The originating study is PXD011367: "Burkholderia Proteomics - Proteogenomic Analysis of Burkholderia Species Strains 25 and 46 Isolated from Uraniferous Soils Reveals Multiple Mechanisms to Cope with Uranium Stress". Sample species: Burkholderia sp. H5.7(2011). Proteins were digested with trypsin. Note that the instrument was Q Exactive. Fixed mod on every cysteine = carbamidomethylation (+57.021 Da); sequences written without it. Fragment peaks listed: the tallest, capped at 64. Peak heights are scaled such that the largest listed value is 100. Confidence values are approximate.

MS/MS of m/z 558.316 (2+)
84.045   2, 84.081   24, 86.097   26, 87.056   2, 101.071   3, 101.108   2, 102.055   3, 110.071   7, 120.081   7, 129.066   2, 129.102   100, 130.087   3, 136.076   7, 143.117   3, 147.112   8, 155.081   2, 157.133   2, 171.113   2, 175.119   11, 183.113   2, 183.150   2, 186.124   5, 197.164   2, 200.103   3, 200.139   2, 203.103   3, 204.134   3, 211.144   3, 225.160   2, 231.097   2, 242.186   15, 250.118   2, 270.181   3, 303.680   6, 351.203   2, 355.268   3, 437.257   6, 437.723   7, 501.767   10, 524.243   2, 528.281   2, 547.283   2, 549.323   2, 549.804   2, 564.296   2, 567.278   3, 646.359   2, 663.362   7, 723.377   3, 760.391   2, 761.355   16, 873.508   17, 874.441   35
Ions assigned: 147.112 = y1 +K, 204.134 = y2 +G, 351.203 = y3 +F, 567.278 = y5 +SE, 761.355 = y7 +GH, 874.441 = y8 +I, 437.723 = y8²⁺, 501.767 = y9²⁺ +K, 242.186 = b2 +LK, 355.268 = b3 +I, 129.102 = y1-H2O, 130.087 = y1-NH3, 186.124 = y2-H2O, 225.160 = b2-NH3, 549.804 = prec-NH3²⁺, 84.045 = imm. E-H2O, 84.081 = imm. K-NH3, 86.097 = imm. L/I, 101.108 = imm. K, 102.055 = imm. E, 110.071 = imm. H, 120.081 = imm. F
Sequence: LKIGHSEFGK (prob. 0.99)
Formula: C51H82N14O14
Explained intensity: 71%
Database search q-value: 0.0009
Residues whose order the peaks leave open: G4-H5, S6-E7